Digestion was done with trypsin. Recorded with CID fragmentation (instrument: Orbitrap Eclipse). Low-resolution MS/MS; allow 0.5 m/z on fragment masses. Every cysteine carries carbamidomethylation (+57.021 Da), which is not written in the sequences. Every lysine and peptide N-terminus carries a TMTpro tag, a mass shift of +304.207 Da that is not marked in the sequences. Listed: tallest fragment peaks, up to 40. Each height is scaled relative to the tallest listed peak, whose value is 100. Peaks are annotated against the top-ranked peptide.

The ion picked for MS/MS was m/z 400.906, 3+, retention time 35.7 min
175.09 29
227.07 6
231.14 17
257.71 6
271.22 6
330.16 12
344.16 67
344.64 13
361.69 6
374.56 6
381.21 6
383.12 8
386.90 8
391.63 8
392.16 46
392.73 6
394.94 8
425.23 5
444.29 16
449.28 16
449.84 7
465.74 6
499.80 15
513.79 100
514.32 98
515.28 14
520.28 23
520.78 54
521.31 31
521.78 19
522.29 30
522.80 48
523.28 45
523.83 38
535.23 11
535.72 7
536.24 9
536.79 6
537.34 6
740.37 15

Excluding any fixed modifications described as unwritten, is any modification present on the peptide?
The answer is no.

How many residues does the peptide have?
The peptide is 7 residues long.

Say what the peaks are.
175.09 (y1), 514.32 (y4), 257.71 (y4++), 740.37 (y6), 231.14 (b1++), 344.16 (b3++), 449.28 (b5++), 513.79 (b6++), 361.69 (y6-H2O++), 394.94 (p-H2O+++), 515.28 (y4 isotope)

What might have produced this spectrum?
RPEPLER (prob. 0.98)